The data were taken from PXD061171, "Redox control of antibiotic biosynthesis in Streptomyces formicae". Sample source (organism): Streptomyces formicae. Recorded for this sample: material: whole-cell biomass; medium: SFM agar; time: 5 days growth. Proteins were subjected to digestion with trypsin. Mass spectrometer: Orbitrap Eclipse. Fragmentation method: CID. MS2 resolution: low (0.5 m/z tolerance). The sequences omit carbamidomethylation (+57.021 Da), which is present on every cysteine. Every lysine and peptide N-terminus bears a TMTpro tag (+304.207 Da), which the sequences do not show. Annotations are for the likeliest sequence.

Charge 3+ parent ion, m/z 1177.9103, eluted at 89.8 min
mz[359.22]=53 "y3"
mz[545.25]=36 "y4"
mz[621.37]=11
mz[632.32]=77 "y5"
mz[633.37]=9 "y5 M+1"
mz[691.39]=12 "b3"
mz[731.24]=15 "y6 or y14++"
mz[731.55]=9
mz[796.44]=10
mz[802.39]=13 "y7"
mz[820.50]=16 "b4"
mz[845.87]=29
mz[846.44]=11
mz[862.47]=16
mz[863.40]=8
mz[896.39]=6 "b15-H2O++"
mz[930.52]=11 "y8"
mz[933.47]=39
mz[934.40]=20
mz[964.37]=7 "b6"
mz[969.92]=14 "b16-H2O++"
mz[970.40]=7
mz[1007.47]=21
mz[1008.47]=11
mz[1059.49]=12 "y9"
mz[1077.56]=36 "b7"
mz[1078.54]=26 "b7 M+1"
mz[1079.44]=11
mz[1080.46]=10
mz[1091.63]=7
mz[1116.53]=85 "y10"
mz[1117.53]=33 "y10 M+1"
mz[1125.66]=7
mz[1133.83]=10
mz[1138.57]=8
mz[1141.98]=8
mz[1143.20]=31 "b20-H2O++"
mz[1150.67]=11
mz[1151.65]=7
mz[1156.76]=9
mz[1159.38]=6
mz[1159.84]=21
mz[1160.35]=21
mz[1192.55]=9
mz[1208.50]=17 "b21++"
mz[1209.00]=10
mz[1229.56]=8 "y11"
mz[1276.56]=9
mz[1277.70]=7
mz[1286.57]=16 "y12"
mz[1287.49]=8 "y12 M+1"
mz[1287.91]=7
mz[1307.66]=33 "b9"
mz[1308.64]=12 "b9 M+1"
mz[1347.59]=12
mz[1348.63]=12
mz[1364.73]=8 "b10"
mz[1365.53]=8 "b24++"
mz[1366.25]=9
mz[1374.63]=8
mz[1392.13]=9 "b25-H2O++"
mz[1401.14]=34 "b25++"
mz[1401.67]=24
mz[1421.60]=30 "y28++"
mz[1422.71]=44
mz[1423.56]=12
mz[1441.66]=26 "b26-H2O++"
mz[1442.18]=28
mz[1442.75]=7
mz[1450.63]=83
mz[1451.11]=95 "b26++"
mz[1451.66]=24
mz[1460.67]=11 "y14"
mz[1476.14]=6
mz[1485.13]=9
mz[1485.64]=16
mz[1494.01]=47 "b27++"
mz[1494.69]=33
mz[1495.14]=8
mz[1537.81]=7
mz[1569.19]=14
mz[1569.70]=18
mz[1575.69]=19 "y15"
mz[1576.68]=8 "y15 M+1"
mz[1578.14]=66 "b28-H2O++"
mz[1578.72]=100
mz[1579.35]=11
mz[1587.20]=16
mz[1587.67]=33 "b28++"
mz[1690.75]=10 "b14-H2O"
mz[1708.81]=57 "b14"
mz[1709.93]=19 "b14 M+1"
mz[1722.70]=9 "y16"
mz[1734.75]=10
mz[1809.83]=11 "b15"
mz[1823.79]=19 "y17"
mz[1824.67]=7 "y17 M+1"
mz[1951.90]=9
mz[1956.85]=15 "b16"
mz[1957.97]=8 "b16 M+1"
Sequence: TVWEGSLTEGSGTVTFDSSGIGEQAVSWPSR, very high, 99%
Mass error: -1.0 ppm; Cleavages seen: 20 of 30; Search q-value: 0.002; Source protein: Organic hydroperoxide resistance protein (KY5_6875, A0A291QKA8); Residues: 9-39; Species: Streptomyces formicae; Measured neutral mass: 3530.709 Da